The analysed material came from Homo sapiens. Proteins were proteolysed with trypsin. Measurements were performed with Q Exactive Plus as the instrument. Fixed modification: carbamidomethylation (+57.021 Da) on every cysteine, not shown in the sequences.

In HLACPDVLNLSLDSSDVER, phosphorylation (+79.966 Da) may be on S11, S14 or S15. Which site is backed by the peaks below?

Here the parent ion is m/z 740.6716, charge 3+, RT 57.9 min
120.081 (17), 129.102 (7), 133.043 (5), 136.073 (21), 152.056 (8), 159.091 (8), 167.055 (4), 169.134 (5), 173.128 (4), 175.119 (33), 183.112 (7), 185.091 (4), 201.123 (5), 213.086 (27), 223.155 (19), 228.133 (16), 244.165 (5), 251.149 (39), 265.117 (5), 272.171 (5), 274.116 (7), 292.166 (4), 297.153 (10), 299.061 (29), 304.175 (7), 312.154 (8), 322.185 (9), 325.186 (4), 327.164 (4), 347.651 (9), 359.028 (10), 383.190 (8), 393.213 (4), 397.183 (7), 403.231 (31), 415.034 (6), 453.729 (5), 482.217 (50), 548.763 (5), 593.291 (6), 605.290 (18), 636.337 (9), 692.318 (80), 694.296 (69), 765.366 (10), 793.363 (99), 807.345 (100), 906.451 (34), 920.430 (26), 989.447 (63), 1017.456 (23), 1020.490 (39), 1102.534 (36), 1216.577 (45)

The assignment to S11 agrees with y6+ at 692.318, y7+ at 807.345 and y8+ at 920.430, while the assignment to S14 does not. Agreement with y6+ at 692.318, y7+ at 807.345 and y8+ at 920.430 is found for S11 but not for S15. So it is S11: HLACPDVLNLS[+79.9663]LDSSDVER.

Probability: 99%
Assigned peaks: 175.12: y1+; 403.23: y3+; 605.29: y5+; 692.32: y6+; 807.35: y7+; 920.43: y8+; 251.15: b2+; 322.19: b3+; 482.22: b4+; 694.30: b6+; 347.65: b6++; 793.36: b7+; 397.18: b7++; 906.45: b8+; 453.73: b8++; 1020.49: b9+; 989.45: y9-H3PO4+; 1102.53: y10-H3PO4+; 1216.58: y11-H3PO4+; 304.18: b3-H2O+; 223.16: a2+; 765.37: a7+; 185.09: PD-CO internal; 213.09: PD internal; 228.13: LN internal; 312.15: PDV internal; 133.04: imm. C(cam)